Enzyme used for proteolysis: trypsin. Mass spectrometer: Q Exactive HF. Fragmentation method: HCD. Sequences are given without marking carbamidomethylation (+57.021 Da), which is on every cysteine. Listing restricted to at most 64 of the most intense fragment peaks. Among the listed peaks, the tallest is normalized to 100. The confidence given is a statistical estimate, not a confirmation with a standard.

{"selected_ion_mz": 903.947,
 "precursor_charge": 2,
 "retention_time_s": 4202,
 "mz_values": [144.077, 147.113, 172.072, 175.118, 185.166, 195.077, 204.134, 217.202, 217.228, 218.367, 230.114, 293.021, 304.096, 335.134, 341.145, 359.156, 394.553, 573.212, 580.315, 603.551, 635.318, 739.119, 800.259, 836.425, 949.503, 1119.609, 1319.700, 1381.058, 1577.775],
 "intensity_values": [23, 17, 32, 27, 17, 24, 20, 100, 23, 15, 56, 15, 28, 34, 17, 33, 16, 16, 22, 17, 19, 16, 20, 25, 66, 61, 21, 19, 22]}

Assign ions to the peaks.
* 175.118 = y1+ +R
* 580.315 = y4+ +YIE
* 836.425 = y6+ +QQ
* 949.503 = y7+ +L
* 1119.609 = y9+ +GI
* 1319.700 = y11+ +AE
* 1577.775 = y13+ +EE
* 230.114 = b2+ +TQ
* 359.156 = b3+ +E
* 341.145 = b3-H2O+

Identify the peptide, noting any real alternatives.
TQEEAEGILQQYIER [near certain]

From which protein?
LIM and calponin homology domains 1 (LIMCH1, A0A3Q1MRR5), residues 979 to 993.

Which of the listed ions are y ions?
y1, y4, y6, y7, y9, y11 and y13.

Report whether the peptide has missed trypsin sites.
Missed sites: 0.